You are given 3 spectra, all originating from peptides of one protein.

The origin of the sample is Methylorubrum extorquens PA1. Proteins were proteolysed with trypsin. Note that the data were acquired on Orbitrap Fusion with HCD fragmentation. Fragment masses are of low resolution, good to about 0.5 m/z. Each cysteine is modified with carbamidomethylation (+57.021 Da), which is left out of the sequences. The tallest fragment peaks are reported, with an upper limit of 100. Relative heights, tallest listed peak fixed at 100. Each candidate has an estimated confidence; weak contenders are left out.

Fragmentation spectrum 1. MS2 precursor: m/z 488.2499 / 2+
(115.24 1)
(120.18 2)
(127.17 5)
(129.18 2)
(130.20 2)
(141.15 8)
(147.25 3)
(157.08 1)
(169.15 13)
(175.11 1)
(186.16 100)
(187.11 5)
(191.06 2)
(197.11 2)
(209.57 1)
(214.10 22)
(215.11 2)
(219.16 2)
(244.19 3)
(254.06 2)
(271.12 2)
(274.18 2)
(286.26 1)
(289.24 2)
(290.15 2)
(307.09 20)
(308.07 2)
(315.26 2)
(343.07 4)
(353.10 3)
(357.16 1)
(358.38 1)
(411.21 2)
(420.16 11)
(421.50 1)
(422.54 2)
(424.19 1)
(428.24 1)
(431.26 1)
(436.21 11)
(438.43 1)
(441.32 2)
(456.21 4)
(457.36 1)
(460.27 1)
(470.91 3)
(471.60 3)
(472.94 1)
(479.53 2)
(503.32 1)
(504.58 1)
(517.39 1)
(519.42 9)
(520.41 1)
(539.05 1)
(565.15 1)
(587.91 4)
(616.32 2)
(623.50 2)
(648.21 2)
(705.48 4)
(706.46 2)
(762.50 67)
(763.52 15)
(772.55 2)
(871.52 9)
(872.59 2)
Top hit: NVGGEVLCK (99%)
Fragment matches: 186.16 = a2, 762.50 = y7, 214.10 = b2, 307.09 = y2, 763.52 = y7 iso1, 420.16 = y3, 519.42 = y4, 705.48 = y6, 147.25 = y1, 197.11 = b2-NH3, 290.15 = y2-NH3, 289.24 = y2-H2O, 479.53 = precursor-H2O(2+), 129.18 = y1-H2O, 706.46 = y6 iso1, 520.41 = y4 iso1

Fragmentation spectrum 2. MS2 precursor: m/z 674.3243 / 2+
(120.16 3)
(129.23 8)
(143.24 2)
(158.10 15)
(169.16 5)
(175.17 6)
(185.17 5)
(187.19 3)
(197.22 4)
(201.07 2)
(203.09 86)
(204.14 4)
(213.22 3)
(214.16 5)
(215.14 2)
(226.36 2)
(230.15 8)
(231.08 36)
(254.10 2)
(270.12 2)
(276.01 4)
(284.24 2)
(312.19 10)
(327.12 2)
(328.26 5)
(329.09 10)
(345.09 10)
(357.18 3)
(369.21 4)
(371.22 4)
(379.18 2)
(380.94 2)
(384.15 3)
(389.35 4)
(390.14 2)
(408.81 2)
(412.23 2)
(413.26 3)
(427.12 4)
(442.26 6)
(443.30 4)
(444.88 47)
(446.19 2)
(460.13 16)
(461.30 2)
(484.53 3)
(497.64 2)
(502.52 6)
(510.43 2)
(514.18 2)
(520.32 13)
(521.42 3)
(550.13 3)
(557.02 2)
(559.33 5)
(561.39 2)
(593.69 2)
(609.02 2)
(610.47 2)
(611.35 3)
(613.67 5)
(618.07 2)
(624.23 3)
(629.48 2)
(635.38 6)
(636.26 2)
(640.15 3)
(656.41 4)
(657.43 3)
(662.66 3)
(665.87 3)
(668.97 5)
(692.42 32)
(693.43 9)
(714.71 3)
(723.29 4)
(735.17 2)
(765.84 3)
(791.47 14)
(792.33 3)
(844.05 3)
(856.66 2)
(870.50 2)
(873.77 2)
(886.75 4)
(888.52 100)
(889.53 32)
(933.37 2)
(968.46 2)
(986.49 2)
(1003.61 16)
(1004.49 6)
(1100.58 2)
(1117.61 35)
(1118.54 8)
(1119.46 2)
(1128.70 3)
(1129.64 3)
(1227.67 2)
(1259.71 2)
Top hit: MVNDPVGDMLTR (99%)
Fragment matches: 888.52 = y8, 203.09 = a2, 444.88 = y8(2+), 231.08 = b2, 1117.61 = y10, 692.42 = y6, 889.53 = y8 iso1, 1003.61 = y9, 460.13 = b4, 158.10 = y1-NH3, 791.47 = y7, 520.32 = y4, 345.09 = b3, 693.43 = y6 iso1, 1118.54 = y10 iso1, 635.38 = y5, 442.26 = b4-H2O, 1004.49 = y9 iso1, 175.17 = y1, 559.33 = y10(2+), 328.26 = b3-NH3, 656.41 = b6, 389.35 = y3, 521.42 = y4 iso1, 792.33 = y7 iso1, 213.22 = b2-H2O, 1100.58 = y10-NH3, 870.50 = y8-H2O, 327.12 = b3-H2O, 636.26 = y5 iso1, 461.30 = b4 iso1

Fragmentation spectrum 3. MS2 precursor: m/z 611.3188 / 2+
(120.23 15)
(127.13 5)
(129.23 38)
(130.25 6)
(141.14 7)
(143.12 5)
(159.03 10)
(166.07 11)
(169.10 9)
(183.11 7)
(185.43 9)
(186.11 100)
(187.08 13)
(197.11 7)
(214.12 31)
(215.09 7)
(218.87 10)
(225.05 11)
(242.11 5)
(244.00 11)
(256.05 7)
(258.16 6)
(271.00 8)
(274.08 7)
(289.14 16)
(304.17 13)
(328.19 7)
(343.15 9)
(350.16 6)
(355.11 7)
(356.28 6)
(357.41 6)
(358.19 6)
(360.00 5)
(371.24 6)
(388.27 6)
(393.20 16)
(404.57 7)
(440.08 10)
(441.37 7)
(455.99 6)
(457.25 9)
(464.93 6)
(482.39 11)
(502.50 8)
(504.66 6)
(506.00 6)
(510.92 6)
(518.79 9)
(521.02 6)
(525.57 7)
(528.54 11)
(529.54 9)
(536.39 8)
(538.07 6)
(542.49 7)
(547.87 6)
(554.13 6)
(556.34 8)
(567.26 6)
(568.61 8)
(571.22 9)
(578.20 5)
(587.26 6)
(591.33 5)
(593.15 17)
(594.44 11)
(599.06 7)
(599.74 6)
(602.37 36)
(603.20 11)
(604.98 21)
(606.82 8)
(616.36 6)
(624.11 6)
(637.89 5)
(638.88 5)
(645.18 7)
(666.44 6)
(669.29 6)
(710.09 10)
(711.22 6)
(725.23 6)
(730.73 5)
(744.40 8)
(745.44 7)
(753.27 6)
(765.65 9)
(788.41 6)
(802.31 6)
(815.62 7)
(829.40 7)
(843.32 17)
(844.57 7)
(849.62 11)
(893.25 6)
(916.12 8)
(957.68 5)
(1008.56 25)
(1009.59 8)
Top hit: NVGGEVLCKVF (99%)
Fragment matches: 186.11 = a2, 602.37 = precursor-H2O(2+), 214.12 = b2, 1008.56 = y9, 393.20 = y3, 120.23 = immonium F, 166.07 = y1, 440.08 = b5-NH3, 457.25 = b5, 765.65 = y6, 556.34 = b6, 271.00 = b3, 1009.59 = y9 iso1, 197.11 = b2-NH3, 829.40 = b8, 328.19 = b4, 669.29 = b7, 666.44 = y5

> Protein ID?
Small ribosomal subunit protein uS8 (rpsH, A0A1S1PAI5).

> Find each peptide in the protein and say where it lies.
MVNDPVGDMLTR (1-12), NVGGEVLCK (121-129), NVGGEVLCKVF (121-131).

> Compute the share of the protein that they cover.
18% of the sequence (23 out of 131 residues).